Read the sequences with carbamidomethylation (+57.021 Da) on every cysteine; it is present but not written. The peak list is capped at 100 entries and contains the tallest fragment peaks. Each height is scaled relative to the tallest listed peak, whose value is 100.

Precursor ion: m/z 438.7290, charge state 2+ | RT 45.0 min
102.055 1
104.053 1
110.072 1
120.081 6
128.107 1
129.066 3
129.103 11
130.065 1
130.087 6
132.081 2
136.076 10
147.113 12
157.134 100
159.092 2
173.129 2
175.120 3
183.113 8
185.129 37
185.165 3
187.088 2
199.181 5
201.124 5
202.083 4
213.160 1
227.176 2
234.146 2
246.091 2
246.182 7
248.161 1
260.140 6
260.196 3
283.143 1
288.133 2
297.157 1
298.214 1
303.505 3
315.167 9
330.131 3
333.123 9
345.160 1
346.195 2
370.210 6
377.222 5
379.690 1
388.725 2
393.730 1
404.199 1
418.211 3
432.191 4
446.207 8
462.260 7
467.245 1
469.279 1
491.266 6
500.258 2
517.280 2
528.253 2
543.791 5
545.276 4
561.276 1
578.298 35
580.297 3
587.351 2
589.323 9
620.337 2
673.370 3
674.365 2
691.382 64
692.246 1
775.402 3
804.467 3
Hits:
  TWDDLVK (0.90)
Modified residues: none; Molecular formula: C40H61N9O13; Mass error: +5.2 ppm; Matched intensity: 12%; Bonds covered: 4 of 6; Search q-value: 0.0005
Marked peaks:
129.103  y1-H2O
130.087  y1-NH3
147.113  y1
159.092  imm. W
246.182  y2
260.140  a2
288.133  b2
379.690  y6-NH3(2+)
589.323  y5
775.402  y6

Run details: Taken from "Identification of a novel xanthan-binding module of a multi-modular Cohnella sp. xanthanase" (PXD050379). Source organism: Cohnella sp. The sample: strain: 56 VKM B-36720; genome: JAZDQE000000000; material: culture supernatant (secretome); extract: in-gel tryptic digest. Proteolysis: trypsin. Instrument: Q Exactive HF (fragmentation by HCD).